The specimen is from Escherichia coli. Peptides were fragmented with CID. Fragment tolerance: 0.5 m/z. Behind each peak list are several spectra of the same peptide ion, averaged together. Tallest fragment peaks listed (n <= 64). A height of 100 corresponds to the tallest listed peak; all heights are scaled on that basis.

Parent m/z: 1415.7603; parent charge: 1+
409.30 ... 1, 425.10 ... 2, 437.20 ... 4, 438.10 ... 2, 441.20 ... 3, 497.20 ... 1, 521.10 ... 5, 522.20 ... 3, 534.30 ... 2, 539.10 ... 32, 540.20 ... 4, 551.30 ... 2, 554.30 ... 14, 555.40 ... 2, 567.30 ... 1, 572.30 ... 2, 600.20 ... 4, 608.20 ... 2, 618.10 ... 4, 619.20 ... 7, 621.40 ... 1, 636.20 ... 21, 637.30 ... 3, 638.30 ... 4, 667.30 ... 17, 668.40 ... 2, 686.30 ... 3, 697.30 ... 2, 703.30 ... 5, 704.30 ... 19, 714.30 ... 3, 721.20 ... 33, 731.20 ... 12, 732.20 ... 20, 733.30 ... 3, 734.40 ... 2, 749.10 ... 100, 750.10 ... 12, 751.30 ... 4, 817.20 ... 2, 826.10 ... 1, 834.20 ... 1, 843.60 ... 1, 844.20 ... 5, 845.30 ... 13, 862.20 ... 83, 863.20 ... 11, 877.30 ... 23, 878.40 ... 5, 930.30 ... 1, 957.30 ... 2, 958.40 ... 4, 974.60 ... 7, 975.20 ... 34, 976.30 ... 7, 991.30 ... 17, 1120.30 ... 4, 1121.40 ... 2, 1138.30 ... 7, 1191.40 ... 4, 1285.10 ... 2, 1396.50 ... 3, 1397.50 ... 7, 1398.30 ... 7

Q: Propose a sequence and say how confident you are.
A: Q[Gln->pyro-Glu]IAENPILLYMK
Estimated confidence: 0.99

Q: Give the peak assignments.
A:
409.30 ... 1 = ?, 425.10 ... 2 = ?, 437.20 ... 4 = ?, 438.10 ... 2 = ?, 441.20 ... 3 = ?, 497.20 ... 1 = ?, 521.10 ... 5 = ?, 522.20 ... 3 = ?, 534.30 ... 2 = ?, 539.10 ... 32 = b5+, 540.20 ... 4 = b5+ M+1, 551.30 ... 2 = ?, 554.30 ... 14 = y4+, 555.40 ... 2 = y4+ M+1, 567.30 ... 1 = ?, 572.30 ... 2 = ?, 600.20 ... 4 = ?, 608.20 ... 2 = ?, 618.10 ... 4 = b6-H2O+, 619.20 ... 7 = ?, 621.40 ... 1 = ?, 636.20 ... 21 = b6+, 637.30 ... 3 = b6+ M+1, 638.30 ... 4 = ?, 667.30 ... 17 = y5+, 668.40 ... 2 = y5+ M+1, 686.30 ... 3 = ?, 697.30 ... 2 = ?, 703.30 ... 5 = ?, 704.30 ... 19 = ?, 714.30 ... 3 = ?, 721.20 ... 33 = a7+, 731.20 ... 12 = b7-H2O+, 732.20 ... 20 = ?, 733.30 ... 3 = ?, 734.40 ... 2 = ?, 749.10 ... 100 = b7+, 750.10 ... 12 = b7+ M+1, 751.30 ... 4 = ?, 817.20 ... 2 = ?, 826.10 ... 1 = ?, 834.20 ... 1 = ?, 843.60 ... 1 = ?, 844.20 ... 5 = b8-H2O+, 845.30 ... 13 = ?, 862.20 ... 83 = b8+, 863.20 ... 11 = b8+ M+1, 877.30 ... 23 = y7+, 878.40 ... 5 = y7+ M+1, 930.30 ... 1 = ?, 957.30 ... 2 = b9-H2O+, 958.40 ... 4 = ?, 974.60 ... 7 = ?, 975.20 ... 34 = b9+, 976.30 ... 7 = b9+ M+1, 991.30 ... 17 = y8+, 1120.30 ... 4 = ?, 1121.40 ... 2 = ?, 1138.30 ... 7 = ?, 1191.40 ... 4 = ?, 1285.10 ... 2 = ?, 1396.50 ... 3 = ?, 1397.50 ... 7 = ?, 1398.30 ... 7 = ?

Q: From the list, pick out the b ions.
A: b5, b6, b7, b8 and b9.

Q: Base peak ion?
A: m/z 749.10 = b7+; the first 7 residues (QIAENPI), charge 1+.

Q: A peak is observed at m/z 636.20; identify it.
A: The m/z 636.20 peak is b6+, meaning the first 6 residues (QIAENP), charge 1+.